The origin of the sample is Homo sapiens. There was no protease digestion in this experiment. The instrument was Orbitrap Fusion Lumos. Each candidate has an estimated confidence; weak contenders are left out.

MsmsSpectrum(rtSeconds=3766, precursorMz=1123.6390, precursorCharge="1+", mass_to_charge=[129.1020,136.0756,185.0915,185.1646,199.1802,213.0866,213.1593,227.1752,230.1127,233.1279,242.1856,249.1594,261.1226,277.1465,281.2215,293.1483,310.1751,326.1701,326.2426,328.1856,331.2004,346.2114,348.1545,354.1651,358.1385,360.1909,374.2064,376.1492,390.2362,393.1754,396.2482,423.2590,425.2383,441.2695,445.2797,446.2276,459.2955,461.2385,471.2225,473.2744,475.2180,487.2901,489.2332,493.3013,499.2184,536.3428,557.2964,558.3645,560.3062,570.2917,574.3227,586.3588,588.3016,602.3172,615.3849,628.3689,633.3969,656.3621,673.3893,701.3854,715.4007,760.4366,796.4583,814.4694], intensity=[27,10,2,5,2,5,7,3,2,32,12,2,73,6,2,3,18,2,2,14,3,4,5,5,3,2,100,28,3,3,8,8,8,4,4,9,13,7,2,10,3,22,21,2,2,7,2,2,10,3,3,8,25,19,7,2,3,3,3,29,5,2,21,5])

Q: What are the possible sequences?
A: VLDPYLLKY (99%)

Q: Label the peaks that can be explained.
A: 136.0756 = imm(Y); 185.1646 = a(2)+; 213.1593 = b(2)+; 310.1751 = y(2)+; 326.1701 = int. LDP; 328.1856 = b(3)+; 374.2064 = int. PYL; 376.1492 = int. DPY; 390.2362 = int. YLL; 423.2590 = y(3)+; 425.2383 = b(4)+; 487.2901 = int. PYLL; 489.2332 = int. LDPY; 536.3428 = y(4)+; 560.3062 = a(5)+; 570.2917 = b(5)-H2O+; 588.3016 = b(5)+; 615.3849 = int. PYLLK; 673.3893 = a(6)+; 701.3854 = b(6)+; 796.4583 = y(6)+; 814.4694 = b(7)+

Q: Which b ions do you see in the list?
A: b2, b3, b4, b5, b6 and b7.

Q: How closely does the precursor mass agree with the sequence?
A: A theoretical m/z of 1123.6398 puts the error at -0.7 ppm.